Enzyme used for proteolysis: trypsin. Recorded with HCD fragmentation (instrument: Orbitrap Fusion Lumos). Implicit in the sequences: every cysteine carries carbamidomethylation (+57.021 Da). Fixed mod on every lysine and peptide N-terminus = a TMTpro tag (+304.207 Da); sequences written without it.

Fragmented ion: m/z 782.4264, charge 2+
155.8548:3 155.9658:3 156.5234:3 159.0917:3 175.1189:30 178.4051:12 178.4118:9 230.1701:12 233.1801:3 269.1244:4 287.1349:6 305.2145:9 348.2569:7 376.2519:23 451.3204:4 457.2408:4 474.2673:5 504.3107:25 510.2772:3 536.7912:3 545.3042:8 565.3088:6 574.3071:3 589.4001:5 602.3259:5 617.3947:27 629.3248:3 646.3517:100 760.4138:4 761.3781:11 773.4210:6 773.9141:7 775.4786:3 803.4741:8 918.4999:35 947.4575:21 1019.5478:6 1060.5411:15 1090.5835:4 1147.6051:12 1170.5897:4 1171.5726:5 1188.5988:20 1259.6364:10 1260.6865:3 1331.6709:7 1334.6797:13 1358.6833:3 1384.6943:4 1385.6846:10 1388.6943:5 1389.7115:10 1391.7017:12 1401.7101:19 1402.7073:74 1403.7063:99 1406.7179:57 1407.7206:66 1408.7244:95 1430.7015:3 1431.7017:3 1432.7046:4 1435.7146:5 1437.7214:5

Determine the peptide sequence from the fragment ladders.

The precursor at m/z 782.4264 with charge 2+ has a neutral mass of 1562.838 Da.

Beginning at water plus a proton (19.018), read the y ions from the C-terminus:
y1 175.1189: +156.1011 = R
y(n) 474.2673: +299.1484 = a gap, perhaps L/I + W
y(n) 545.3042: +71.0369 = A
y(n) 646.3517: +101.0475 = T
y(n) 761.3781: +115.0264 = D
y(n) 947.4575: +186.0794 = W
y(n) 1060.5411: +113.0836 = L/I
y(n) 1188.5988: +128.0577 = Q
Step from the last y ion to MH+: 375.25 = A with the terminal +304.21

b ladder as read from the N-terminus, with a proton (1.007) as the base:
b1 376.2519: +375.2446 = A with the terminal +304.21
b2 504.3107: +128.0588 = Q
b3 617.3947: +113.0840 = L/I
b4 803.4741: +186.0794 = W
b5 918.4999: +115.0258 = D
b6 1019.5478: +101.0479 = T
b7 1090.5835: +71.0357 = A
b8 1147.6051: +57.0216 = G
b9 1260.6865: +113.0814 = L/I
(MH+ - H2O) less the final b ion: 285.15 = a gap, perhaps E + R, or V + W

The complement of y 175.1189 lies 129.05 from b 1260.6865: E

The matching sequence is AQIWDTAGLER, which has a calculated mass of 1562.838 Da. Telling L from I takes more than these masses.

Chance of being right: 0.99
Marked peaks: [(159.09, "Imm-W"), (175.12, "y1"), (287.13, "y2-NH3"), (305.21, "cleaved tag"), (348.26, "a1"), (376.25, "b1"), (457.24, "y4-NH3"), (474.27, "y4"), (504.31, "b2"), (545.30, "y5"), (589.40, "a3"), (617.39, "b3"), (629.32, "y6-NH3"), (646.35, "y6"), (761.38, "y7"), (773.42, "precursor-H2O 2+"), (773.91, "precursor-NH3 2+"), (775.48, "a4"), (803.47, "b4"), (918.50, "b5"), (947.46, "y8"), (1019.55, "b6"), (1060.54, "y9"), (1090.58, "b7"), (1147.61, "b8"), (1170.59, "y10-H2O"), (1171.57, "y10-NH3"), (1188.60, "y10"), (1260.69, "b9")]